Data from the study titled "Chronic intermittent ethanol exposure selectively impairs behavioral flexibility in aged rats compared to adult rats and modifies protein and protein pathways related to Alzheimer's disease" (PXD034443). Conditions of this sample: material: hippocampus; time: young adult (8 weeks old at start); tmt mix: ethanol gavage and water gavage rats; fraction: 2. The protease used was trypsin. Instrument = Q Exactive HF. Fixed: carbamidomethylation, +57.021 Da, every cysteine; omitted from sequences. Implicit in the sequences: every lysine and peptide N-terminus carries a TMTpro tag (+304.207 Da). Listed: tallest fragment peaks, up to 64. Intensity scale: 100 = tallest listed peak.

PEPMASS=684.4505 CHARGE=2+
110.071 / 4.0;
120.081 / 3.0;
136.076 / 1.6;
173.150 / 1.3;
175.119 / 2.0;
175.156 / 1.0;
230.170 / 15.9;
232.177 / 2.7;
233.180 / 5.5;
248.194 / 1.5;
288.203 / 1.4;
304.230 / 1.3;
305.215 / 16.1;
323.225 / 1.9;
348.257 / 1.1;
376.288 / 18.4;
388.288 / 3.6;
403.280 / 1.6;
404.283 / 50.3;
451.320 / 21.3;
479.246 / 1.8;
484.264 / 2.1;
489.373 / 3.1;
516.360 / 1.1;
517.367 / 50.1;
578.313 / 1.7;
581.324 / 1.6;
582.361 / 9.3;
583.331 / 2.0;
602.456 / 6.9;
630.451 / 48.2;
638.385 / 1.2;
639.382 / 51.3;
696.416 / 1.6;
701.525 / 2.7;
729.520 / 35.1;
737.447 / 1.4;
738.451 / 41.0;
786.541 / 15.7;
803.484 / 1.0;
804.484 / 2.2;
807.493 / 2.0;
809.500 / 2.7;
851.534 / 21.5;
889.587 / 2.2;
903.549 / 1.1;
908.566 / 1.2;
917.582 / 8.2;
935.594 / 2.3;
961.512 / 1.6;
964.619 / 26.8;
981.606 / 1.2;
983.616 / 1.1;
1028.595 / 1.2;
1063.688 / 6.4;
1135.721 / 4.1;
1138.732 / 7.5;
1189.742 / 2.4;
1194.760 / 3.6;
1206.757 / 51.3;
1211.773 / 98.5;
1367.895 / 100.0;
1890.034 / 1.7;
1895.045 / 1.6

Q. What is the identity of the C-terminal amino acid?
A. K = lysine.

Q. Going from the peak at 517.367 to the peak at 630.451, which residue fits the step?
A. A difference of 113.084 is observed; it matches leucine or isoleucine (L/I), residue mass 113.084.

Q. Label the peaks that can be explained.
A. y1 (451.320) | y2 (582.361) | y3 (639.382) | y4 (738.451) | y5 (851.534) | y6 (964.619) | b1 (404.283) | b2 (517.367) | b3 (630.451) | b4 (729.520) | b5 (786.541) | b6 (917.582) | a1 (376.288) | a2 (489.373) | a3 (602.456) | a4 (701.525) | a6 (889.587) | parent (1367.895) | whole tag (305.215)

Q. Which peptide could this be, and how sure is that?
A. VLIVGMK
How sure: 99%
Next best: nothing close